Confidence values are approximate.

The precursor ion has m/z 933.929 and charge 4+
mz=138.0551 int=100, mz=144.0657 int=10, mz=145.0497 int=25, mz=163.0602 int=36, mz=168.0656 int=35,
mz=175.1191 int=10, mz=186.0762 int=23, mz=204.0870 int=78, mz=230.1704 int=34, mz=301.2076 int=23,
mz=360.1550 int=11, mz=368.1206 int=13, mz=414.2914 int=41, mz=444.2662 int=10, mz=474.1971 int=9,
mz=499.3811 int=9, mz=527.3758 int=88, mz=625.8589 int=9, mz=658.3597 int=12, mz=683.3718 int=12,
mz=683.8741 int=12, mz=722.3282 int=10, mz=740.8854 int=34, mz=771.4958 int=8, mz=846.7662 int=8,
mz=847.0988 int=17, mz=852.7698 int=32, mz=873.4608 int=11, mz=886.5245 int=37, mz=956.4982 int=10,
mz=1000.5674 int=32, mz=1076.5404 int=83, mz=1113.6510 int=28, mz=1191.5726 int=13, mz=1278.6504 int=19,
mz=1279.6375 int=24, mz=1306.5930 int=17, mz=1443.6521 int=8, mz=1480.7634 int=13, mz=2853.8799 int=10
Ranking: none found

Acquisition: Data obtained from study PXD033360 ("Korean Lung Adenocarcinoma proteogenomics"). organism=Homo sapiens. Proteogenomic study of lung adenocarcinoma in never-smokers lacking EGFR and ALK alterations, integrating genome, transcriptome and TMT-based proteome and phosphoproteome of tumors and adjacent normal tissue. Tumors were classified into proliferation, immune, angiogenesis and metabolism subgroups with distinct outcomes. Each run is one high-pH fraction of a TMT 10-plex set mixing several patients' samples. Sample conditions: material: lung tissue; clinical group: never-smoker lung adenocarcinoma without EGFR or ALK alteration; extract: tryptic peptides, high-pH reversed-phase fraction, global proteome; fraction: 20. Proteins were proteolysed with trypsin. Peptides were fragmented with HCD and the spectra were recorded on Q Exactive.